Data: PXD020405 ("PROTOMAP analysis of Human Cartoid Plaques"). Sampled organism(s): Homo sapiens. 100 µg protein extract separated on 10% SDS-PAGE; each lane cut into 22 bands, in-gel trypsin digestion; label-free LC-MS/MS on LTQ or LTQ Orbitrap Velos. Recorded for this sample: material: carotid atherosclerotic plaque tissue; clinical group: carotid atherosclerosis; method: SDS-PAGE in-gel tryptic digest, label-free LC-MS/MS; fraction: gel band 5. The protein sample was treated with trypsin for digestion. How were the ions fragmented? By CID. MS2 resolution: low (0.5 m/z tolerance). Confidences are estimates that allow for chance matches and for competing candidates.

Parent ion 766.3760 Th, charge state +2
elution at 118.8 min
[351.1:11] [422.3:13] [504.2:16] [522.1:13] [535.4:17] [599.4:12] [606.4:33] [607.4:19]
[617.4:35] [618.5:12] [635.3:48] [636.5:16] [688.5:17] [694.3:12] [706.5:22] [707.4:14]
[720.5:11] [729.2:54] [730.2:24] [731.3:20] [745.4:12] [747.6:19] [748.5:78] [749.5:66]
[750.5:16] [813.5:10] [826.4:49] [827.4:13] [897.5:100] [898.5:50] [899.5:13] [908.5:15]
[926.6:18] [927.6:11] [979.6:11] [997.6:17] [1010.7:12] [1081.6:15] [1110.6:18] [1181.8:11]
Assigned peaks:
351.1 y3+ +QM(+15.99)G
422.3 y4+ +A
535.4 y5+ +L
606.4 y6+ +A
826.4 y8+ +GY
897.5 y9+ +A
1010.7 y10+ +I
1081.6 y11+ +A
635.3 b6+
706.5 b7+ +A
926.6 b9+ +GY
997.6 b10+ +A
1110.6 b11+ +L
1181.8 b12+ +A
617.4 b6-H2O+
688.5 b7-H2O+
745.4 b8-H2O+
908.5 b9-H2O+
979.6 b10-H2O+
618.5 b6-H2O+ iso1
636.5 b6+ iso1
827.4 y8+ iso1
898.5 y9+ iso1
927.6 b9+ iso1
Assignment: SYTVAIAGYALAQM(+15.99)G [99%]
PTMs: oxidation on M14
Mass error: -0.9 ppm
Matched intensity: 59%
Cleavages seen: 8 of 14
Neutral mass: 1530.737 Da
Stretches of unproven order: S1-V4, G8-Y9, Q13-G15